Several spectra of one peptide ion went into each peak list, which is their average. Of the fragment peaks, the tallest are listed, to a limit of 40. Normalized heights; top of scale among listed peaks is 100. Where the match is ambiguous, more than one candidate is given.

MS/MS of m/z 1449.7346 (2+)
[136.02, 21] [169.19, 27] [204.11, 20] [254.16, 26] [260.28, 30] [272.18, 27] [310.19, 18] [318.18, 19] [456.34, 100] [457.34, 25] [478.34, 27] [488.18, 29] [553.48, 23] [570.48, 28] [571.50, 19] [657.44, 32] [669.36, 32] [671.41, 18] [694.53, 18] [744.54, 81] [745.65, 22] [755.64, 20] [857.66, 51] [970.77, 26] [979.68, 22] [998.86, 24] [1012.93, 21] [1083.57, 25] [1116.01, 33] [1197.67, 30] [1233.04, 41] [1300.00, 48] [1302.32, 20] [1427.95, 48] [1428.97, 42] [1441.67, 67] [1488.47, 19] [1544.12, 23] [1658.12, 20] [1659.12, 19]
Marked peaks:
imm. Y	136.02
b3-H2O	254.16
y2	260.28
b3	272.18
y4	456.34
y4 M+1	457.34
a5	478.34
b5-H2O	488.18
y5-NH3	553.48
y5	570.48
y6	657.44
b6	669.36
y7	744.54
y7 M+1	745.65
y8	857.66
y9	970.77
y18-H2O(2+)	998.86
y10	1083.57
y20(2+)	1116.01
y22(2+)	1233.04
y12	1300.00
y13	1427.95
y13 M+1	1428.97
prec-NH3(2+)	1441.67
y15	1658.12
y15 M+1	1659.12
Rank 1: GLTYAYSEENLDDKSELLLSSNPVLK
ID confidence: 0.99
Lower-ranked matches: -
Molecular formula: C128H204N30O46 | Backbone bonds with an ion: 14 of 25 | Order taken from the database: G1-T3, A5-Y6, S7-L11, S15-E16, P23-V24, L25-K26

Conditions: The sample material stems from Zea mays. The data were collected using HCD fragmentation. Fragment m/z values are accurate only to about 0.5.